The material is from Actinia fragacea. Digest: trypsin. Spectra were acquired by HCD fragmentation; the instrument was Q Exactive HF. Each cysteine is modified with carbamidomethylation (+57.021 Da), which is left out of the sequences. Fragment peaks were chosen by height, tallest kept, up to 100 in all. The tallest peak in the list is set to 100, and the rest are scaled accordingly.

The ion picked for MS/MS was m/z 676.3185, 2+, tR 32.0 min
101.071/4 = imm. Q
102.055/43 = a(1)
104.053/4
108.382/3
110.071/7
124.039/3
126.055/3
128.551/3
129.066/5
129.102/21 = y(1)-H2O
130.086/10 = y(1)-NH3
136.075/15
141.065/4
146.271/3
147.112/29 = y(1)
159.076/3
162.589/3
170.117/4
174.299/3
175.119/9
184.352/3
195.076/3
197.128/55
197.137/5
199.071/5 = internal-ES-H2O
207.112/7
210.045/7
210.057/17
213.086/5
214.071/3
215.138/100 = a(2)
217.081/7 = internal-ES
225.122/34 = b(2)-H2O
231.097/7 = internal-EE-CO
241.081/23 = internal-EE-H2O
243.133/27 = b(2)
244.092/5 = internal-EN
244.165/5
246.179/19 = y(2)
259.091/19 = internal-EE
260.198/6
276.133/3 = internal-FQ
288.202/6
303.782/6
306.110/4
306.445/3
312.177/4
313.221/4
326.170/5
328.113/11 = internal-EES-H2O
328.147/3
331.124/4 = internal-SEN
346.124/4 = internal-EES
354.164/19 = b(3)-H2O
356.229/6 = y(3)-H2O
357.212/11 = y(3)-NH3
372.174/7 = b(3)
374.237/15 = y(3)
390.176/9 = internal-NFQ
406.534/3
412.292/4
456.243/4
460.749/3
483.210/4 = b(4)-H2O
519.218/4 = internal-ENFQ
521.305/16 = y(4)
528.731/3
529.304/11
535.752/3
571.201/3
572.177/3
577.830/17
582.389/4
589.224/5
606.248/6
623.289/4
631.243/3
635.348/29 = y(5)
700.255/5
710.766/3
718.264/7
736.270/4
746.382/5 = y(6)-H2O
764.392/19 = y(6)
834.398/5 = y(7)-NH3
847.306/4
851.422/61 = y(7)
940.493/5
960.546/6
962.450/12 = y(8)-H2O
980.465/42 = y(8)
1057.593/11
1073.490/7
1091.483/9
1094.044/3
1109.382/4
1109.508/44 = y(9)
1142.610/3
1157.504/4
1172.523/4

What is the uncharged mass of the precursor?
The expression (m/z − 1.00728) × 2 evaluates to 1350.622 Da.

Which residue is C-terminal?
Lysine, symbol K.

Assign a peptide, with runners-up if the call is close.
ELEESENFQVK
Match probability: 0.99

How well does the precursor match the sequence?
theoretical_mz=676.3224; error=-5.8 ppm.

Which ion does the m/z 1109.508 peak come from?
m/z 1109.508 is identified as y(9), representing the last 9 residues (EESENFQVK), charge 1+.

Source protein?
Uncharacterized protein LOC116303960 (LOC116303960, A0A6P8IT64, Actinia tenebrosa), residues 590 to 600.

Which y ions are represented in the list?
y1, y2, y3, y4, y5, y6, y7, y8 and y9.